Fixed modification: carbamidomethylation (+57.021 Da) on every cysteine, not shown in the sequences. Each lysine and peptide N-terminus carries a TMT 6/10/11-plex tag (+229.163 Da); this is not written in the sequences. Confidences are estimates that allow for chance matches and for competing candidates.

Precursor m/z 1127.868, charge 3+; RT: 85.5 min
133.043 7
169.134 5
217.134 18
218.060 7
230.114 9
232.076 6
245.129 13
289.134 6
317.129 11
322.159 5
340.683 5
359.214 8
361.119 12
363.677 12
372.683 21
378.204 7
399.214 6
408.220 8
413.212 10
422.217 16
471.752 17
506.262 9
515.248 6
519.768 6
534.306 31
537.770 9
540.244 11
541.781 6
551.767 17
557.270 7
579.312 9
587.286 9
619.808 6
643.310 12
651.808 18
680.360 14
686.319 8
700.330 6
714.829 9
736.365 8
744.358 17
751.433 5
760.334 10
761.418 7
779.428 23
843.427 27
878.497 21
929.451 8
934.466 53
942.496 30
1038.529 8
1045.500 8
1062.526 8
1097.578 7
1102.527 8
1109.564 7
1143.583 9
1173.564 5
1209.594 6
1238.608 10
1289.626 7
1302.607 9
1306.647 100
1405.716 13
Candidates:
1) EM[+15.9949]HTVVCAECGVETQVPFQPTSDRPVY [85%]
2) EMH[+15.9949]TVVCAECGVETQVPFQPTSDRPVY [10%]
Mods: oxidation on M2 | Molecular formula: C142[13C]4H226N37[15N]O48S3 | Theoretical neutral mass: 3380.5678 Da | Cleavages seen: 17 of 26
Peak annotations under the best match: immonium C(cam) 133.043; internal PF-CO 217.134; internal CG 218.060; internal TQ 230.114; internal CA 232.076; internal PF 245.129; internal CGV 317.129; b3 2+ 322.159; b1 359.214; internal CAE 361.119; b4-H2O 2+ 363.677; b4 2+ 372.683; y3 378.204; b5-H2O 2+ 413.212; b5 2+ 422.217; b6 2+ 471.752; y4 534.306; b7 2+ 551.767; internal PTSDR 557.270; b3-CH4SO 579.312; b8 2+ 587.286; b3 643.310; b9 2+ 651.808; b4-CH4SO 680.360; y6 736.365; b4 744.358; b11 2+ 760.334; b5-CH4SO 779.428; b5 843.427; b6-CH4SO 878.497; y8 934.466; b6 942.496; b7-CH4SO 1038.529; y9-NH3 1045.500; y9 1062.526; b7 1102.527; b8-CH4SO 1109.564; b8 1173.564; y10 1209.594; b9-CH4SO 1238.608; y11-NH3 1289.626; b9 1302.607; y11 1306.647; y12 1405.716

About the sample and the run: Derived from Desulfitobacterium hafniense DCB-2. The sample: strain: DCB-2; material: cells; extract: OFF-Gel peptide fraction; fraction: 01. Cleavage enzyme: trypsin. The fragmentation method was HCD, and the measurements were made on Orbitrap Fusion Lumos.